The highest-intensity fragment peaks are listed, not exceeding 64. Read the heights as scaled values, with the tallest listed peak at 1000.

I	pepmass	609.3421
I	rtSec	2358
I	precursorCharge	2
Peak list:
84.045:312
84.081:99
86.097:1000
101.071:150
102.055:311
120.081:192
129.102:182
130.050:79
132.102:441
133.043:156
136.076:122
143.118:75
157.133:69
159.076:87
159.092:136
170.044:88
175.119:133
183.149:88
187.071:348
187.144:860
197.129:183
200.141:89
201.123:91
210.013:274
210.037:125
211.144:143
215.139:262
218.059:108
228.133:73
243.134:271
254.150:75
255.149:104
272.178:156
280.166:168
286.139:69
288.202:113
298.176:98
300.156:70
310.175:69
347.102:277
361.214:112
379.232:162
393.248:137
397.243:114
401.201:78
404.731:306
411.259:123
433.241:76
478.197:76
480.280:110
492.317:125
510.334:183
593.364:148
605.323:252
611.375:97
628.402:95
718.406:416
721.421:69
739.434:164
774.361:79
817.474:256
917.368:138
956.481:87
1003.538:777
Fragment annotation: 86.10 -> L/I immonium, 187.14 -> a_2, 1003.54 -> y_9, 718.41 -> y_6, 84.05 -> E-H2O immonium, 102.06 -> E immonium, 215.14 -> b_2, 817.47 -> y_7, 605.32 -> y_5, 197.13 -> b_2-H2O, 175.12 -> y_1, 288.20 -> y_2, 401.20 -> b_4, 254.15 -> b_3-H2O, 300.16 -> int(LGE), 286.14 -> int(GEV)
Putative peptide: TLGEVLSTELR
Reliability: firm, 99%
Chemical formula: C52H92N14O19
Monoisotopic mass: 1216.6663 Da
Matched intensity: 43%
Backbone bonds with an ion: 6 of 10
Taxon: Toxoplasma gondii
Precursor neutral mass: 1216.670 Da
Order not shown by the fragments: T1-L2, G3-E4, S7-E9
Likely interfering peptide: IPVTVTQC[Carbamidomethyl]GEL, 2+, precursor 608.82. Ions: 132.10 -> y_1, 211.14 -> b_2, 411.26 -> b_4, 478.20 -> y_4, 611.38 -> b_6, 739.43 -> b_7, 956.48 -> b_9

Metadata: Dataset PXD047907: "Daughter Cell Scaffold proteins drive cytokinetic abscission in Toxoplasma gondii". The origin of the sample is Toxoplasma gondii GT1. Conditions of this sample: material: tachyzoites. Enzyme: trypsin. Acquisition instrument: Q Exactive.